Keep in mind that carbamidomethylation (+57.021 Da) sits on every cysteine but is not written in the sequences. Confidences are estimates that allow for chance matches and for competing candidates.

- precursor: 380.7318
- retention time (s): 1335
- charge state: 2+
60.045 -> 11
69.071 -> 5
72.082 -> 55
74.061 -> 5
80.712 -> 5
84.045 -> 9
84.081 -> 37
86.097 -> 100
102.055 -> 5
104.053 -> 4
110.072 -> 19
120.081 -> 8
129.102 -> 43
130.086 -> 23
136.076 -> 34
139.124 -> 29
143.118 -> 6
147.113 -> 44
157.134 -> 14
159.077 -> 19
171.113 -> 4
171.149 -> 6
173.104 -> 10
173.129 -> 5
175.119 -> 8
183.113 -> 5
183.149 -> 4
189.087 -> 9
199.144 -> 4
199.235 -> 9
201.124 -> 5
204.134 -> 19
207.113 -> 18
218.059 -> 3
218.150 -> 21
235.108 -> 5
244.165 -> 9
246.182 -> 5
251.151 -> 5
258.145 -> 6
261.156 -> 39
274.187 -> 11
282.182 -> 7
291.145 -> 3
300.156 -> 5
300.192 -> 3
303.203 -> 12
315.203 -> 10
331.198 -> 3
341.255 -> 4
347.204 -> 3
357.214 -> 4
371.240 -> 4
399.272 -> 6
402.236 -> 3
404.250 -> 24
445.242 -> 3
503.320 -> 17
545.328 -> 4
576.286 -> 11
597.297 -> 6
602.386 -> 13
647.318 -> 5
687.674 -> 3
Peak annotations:
147.113 y1 +K
204.134 y2 +G
303.203 y3 +V
404.250 y4 +T
503.320 y5 +V
602.386 y6 +V
159.077 b2 +SA
258.145 b3 +V
357.214 b4 +V
129.102 y1-18
130.086 y1-17
60.045 a1
282.182 internal-VVT-18
300.192 internal-VVT
72.082 immonium V
74.061 immonium T
84.081 immonium K-17
Peptide candidates:
1. SAVVTVGK (prob. 99%)
Modifications: none
Molecular formula: C33H61N9O11
Calculated monoisotopic mass: 759.4491 Da
Precursor mass error: -0.0 ppm
Bonds covered: 6 of 7
Measured neutral mass: 759.449 Da

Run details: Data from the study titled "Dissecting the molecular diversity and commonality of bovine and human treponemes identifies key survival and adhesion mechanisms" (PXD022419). Recorded for this sample: organism: Treponema phagedenis; material: cell pellet. enzyme=trypsin. The experiment used Q Exactive as its mass spectrometer.